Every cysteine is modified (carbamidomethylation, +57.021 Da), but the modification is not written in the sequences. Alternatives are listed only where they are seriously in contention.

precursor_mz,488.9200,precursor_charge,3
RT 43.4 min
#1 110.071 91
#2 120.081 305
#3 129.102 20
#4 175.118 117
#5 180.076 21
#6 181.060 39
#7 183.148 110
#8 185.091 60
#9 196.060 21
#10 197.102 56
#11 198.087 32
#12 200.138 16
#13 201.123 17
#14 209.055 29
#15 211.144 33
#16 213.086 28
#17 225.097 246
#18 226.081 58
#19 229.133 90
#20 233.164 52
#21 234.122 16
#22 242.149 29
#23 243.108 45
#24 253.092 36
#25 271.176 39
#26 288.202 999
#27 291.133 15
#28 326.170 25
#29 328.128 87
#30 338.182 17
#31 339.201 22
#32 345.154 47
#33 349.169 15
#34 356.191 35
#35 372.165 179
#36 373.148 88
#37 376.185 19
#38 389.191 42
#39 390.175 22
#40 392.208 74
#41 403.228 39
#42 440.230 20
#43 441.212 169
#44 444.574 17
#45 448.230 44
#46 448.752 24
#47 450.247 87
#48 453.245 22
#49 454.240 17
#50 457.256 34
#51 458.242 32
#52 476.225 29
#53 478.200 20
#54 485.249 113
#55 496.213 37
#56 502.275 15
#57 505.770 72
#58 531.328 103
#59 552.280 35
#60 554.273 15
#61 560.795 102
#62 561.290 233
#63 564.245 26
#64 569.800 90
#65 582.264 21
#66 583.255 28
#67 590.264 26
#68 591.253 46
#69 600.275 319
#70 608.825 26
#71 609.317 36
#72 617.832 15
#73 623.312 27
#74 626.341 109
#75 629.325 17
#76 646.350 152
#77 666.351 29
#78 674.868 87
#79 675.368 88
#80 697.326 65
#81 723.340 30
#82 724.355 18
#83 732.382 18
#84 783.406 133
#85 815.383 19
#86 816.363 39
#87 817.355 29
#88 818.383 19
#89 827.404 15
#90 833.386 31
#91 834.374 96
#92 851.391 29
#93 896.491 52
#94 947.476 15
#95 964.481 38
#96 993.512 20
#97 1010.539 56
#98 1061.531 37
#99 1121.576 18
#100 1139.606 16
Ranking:
1) DPLQNLHDKDLR selected as M+1 (strong, 90%)
Mods: none; Calculated mass: 1462.7528 Da; Explained intensity: 56%; Backbone bonds with an ion: 11 of 11; Protein match: Endophilin-A1 (SH3GL2, Q99962); Position in protein: 141-152; Protein's organism: Homo sapiens; Neutral mass: 1463.738 Da (M+1 peak); Stretches of unproven order: none
Interpreted peaks: H immonium at 110.071, y1 at 175.118, PL-CO internal at 183.148, a2 at 185.091, PL internal at 211.144, b2 at 213.086, HD-CO internal at 225.097, LQ internal at 242.149, QN internal at 243.108, HD internal at 253.092, y2-NH3 at 271.176, y2 at 288.202, b3 at 326.170, PLQ internal at 339.201, LQN internal at 356.191, y6++ at 392.208, y3 at 403.228, y7++ at 448.752, y11+++ at 450.247, PLQN internal at 453.245, HDKD internal at 496.213, y8++ at 505.770, y4 at 531.328, y9-H2O++ at 560.795, y9-NH3++ at 561.290, y9++ at 569.800, y10-NH3++ at 617.832, y10++ at 626.341, y5-NH3 at 629.325, y5 at 646.350, y11-NH3++ at 666.351, y11++ at 674.868, y11++ isotope at 675.368, precursor++ at 732.382, y6 at 783.406, y7 at 896.491, y8-NH3 at 993.512, y8 at 1010.539, b9 at 1061.531, y9-NH3 at 1121.576

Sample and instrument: Sample species: Homo sapiens. Precursor fragmentation: HCD.